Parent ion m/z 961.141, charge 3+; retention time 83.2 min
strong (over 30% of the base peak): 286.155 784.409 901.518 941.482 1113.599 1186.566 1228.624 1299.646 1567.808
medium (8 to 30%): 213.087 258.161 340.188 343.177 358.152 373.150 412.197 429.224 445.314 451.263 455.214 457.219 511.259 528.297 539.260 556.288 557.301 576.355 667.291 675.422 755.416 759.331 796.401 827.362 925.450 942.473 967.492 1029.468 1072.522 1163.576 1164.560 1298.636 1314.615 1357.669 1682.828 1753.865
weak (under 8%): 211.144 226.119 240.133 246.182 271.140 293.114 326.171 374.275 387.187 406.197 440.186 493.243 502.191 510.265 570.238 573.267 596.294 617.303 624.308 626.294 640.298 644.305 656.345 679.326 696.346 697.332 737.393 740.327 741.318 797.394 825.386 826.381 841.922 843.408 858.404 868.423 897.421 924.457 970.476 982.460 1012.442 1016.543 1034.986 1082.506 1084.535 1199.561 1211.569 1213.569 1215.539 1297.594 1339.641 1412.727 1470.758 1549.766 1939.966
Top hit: VWGNVGTVEWADPIEDPDPEVMAKVK
Probability correct: 0.99
Formula: C130H197N31O41S; Bonds covered: 20 of 25; Protein match: Heterogeneous nuclear ribonucleoprotein Q (Syncrip, Q7TMK9); Location: 313-338; Protein's organism: Mus musculus; Residues whose order the peaks leave open: V1-W2, G6-T7, V8-E9, P19-E20, V25-K26
Assigned peaks:
y2 +VK 246.182
y3 +K 374.275
y4 +A 445.314
y5 +M 576.355
y6 +V 675.422
y8 +PE 901.518
y8^2+ 451.263
y9 +D 1016.543
y10 +P 1113.599
y10^2+ 557.301
y11 +D 1228.624
y12 +E 1357.669
y13 +I 1470.758
y14 +P 1567.808
y14^2+ 784.409
y15 +D 1682.828
y15^2+ 841.922
y16 +A 1753.865
y17 +W 1939.966
y17^2+ 970.476
y19^2+ +VE 1084.535
y21^2+ +GT 1163.576
y24^2+ +GNV 1298.636
b2 +VW 286.155
b3 +G 343.177
b4 +N 457.219
b5 +V 556.288
b9 942.473
b12 +WAD 1314.615
y16-18^2+ 868.423
b5-17 539.260
b7-18 696.346
b7-17 697.332
b8-17 796.401
b9-18 924.457
b9-17 925.450
b12-17 1297.594
a2 258.161
a4 429.224
a5 528.297
internal PI 211.144
internal DP 213.087
internal GNV 271.140
internal DPI 326.171
internal PIE 340.188
internal WGN 358.152
internal WAD 373.150
internal GTVE 387.187
internal DPIE 455.214
internal EWAD 502.191
internal PEVMAK 656.345
internal PIEDPD 667.291

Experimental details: The sample originates from Mus musculus. The sample: strain: NRAS-mutated mouse melanoma cells; material: cultured melanoma cells; medium: HAM F-12 with 10% fetal bovine serum; extract: anti-ARAF immunoprecipitation, on-bead tryptic digest. Proteolytic enzyme: trypsin. Acquisition details: instrument Q Exactive HF-X, fragmentation HCD.